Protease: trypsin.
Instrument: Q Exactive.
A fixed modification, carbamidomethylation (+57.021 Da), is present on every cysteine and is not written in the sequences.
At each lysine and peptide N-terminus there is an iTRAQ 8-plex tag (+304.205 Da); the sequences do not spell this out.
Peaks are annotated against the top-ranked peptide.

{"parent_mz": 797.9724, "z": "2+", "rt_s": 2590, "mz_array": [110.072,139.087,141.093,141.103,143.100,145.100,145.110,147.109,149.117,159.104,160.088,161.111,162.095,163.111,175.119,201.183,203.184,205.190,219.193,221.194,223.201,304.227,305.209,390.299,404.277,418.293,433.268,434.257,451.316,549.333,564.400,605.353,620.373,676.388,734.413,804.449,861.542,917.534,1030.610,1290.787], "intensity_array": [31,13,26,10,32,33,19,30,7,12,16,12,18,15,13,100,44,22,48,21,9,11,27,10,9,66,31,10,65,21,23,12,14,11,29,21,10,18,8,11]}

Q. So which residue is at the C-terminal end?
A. K = lysine.

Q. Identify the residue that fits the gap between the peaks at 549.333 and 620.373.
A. Subtraction gives 71.040, which matches the residue mass of alanine (A) (71.037).

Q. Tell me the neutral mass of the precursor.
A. In daltons, 1593.930, from (m/z − 1.00728) × 2.

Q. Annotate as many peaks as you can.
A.
- b(1), 418.293
- y(1), 451.316
- b(4), 734.413
- cleaved tag, 305.209
- y(2), 564.400
- b(2), 549.333
- b(3), 620.373
- a(1), 390.299

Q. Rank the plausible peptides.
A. LMANPEALK
Assignment confidence: very strong

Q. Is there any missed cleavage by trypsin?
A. It has none.